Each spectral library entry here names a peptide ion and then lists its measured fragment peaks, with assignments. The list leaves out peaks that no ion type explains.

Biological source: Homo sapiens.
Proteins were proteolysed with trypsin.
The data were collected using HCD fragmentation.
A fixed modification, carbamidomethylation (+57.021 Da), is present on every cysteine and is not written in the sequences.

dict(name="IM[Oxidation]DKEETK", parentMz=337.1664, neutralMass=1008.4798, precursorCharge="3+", peaks=[
    (634.337, 0.26, "y5"),
    (520.208, 0.07, "internal M[Oxidation]DKE"),
    (506.246, 0.65, "y4"),
    (488.235, 0.34, "y4-H2O"),
    (448.704, 0.99, "y7++"),
    (440.191, 0.07, "y7-NH3++"),
    (439.700, 0.10, "y7-H2O++"),
    (416.706, 0.64, "y7-CH4SO++"),
    (377.201, 0.15, "y3"),
    (375.187, 0.28, "y6++"),
    (359.193, 0.33, "y3-H2O"),
    (315.834, 0.11, "precursor-CH4SO+++"),
    (309.158, 0.08, "y5-NH3++"),
    (263.070, 0.08, "internal M[Oxidation]D"),
    (259.093, 0.07, "internal EE"),
    (248.161, 0.79, "y2"),
    (244.129, 0.07, "internal DK"),
    (230.149, 0.12, "y2-H2O"),
    (180.102, 0.41, "y3-H2O++"),
    (147.113, 0.60, "y1"),
    (130.086, 0.57, "y1-NH3"),
    (129.102, 1.00, "y1-H2O")
])
Confidence in the match: 0.99

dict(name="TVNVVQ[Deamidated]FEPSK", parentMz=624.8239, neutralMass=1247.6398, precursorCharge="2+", peaks=[
    (1048.529, 0.35, "y9"),
    (1031.509, 0.04, "y9-NH3"),
    (934.487, 0.14, "y8"),
    (835.418, 0.50, "y7"),
    (736.350, 0.23, "y6"),
    (718.335, 0.10, "y6-H2O"),
    (607.306, 0.19, "y5"),
    (589.297, 0.04, "y5-H2O"),
    (505.228, 0.05, "internal VQ[Deamidated]FE"),
    (460.240, 0.07, "y4"),
    (442.229, 0.16, "y4-H2O"),
    (414.235, 0.09, "b4"),
    (386.240, 0.06, "a4"),
    (376.187, 0.04, "internal VQ[Deamidated]F"),
    (331.197, 0.67, "y3"),
    (315.166, 0.34, "b3"),
    (313.186, 0.16, "y3-H2O"),
    (297.157, 0.03, "b3-H2O"),
    (277.118, 0.04, "internal Q[Deamidated]F"),
    (249.123, 0.05, "internal Q[Deamidated]F-CO"),
    (234.145, 0.09, "y2"),
    (229.117, 0.06, "internal VQ[Deamidated]"),
    (216.134, 0.03, "y2-H2O"),
    (214.118, 0.19, "internal VN"),
    (201.123, 0.38, "b2"),
    (186.123, 0.26, "internal VN-CO"),
    (185.092, 0.09, "internal PS"),
    (183.113, 0.04, "b2-H2O"),
    (173.128, 1.00, "a2"),
    (157.097, 0.06, "internal PS-CO"),
    (147.113, 0.12, "y1"),
    (130.086, 0.06, "y1-NH3"),
    (129.102, 0.16, "y1-H2O"),
    (120.081, 0.18, "F immonium")
])
Confidence in the match: 0.99

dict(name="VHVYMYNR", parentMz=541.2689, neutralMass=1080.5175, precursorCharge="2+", peaks=[
    (982.472, 0.02, "y7"),
    (845.405, 1.00, "y6"),
    (746.336, 0.77, "y5"),
    (729.311, 0.03, "y5-NH3"),
    (583.271, 0.11, "y4"),
    (566.245, 0.02, "y4-NH3"),
    (499.273, 0.02, "b4"),
    (491.737, 0.27, "y7++"),
    (452.228, 0.04, "y3"),
    (435.203, 0.04, "y3-NH3"),
    (400.203, 0.01, "internal HVY"),
    (394.182, 0.02, "internal VYM"),
    (336.206, 0.26, "b3"),
    (318.196, 0.02, "b3-H2O"),
    (295.114, 0.02, "internal YM"),
    (289.165, 0.02, "y2"),
    (272.138, 0.04, "y2-NH3"),
    (267.118, 0.02, "internal YM-CO"),
    (263.141, 0.03, "internal VY"),
    (237.137, 0.85, "b2"),
    (235.146, 0.01, "internal VY-CO"),
    (209.142, 0.28, "a2"),
    (175.121, 0.06, "y1"),
    (136.077, 0.03, "Y immonium"),
    (110.073, 0.19, "H immonium")
])
Confidence in the match: 0.99